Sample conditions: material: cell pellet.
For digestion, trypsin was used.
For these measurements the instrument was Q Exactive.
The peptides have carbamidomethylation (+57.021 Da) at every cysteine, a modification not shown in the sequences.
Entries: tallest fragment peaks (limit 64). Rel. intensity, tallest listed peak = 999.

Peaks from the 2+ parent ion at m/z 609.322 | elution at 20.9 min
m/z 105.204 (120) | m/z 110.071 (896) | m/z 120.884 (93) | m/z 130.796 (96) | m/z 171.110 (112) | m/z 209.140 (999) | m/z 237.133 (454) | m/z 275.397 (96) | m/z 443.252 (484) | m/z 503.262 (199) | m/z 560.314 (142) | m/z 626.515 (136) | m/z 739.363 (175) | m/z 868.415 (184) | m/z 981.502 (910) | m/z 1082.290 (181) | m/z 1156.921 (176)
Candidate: HVIEVHGSPSR (fairly high, 90%)
Modified residues: none
Elemental formula: C52H84N18O16
Calculated mass: 1216.6313 Da
Explained intensity: 69%
Neutral mass: 1216.629 Da
Order taken from the database: H1-V2, E4-H6, G7-R11
Fragment matches:
m/z 105.204 (120) (?) | m/z 110.071 (896) (imm(H)) | m/z 120.884 (93) (?) | m/z 130.796 (96) (?) | m/z 171.110 (112) (?) | m/z 209.140 (999) (a2) | m/z 237.133 (454) (b2) | m/z 275.397 (96) (?) | m/z 443.252 (484) (?) | m/z 503.262 (199) (y5) | m/z 560.314 (142) (b5-H2O) | m/z 626.515 (136) (?) | m/z 739.363 (175) (?) | m/z 868.415 (184) (y8) | m/z 981.502 (910) (y9) | m/z 1082.290 (181) (?) | m/z 1156.921 (176) (?)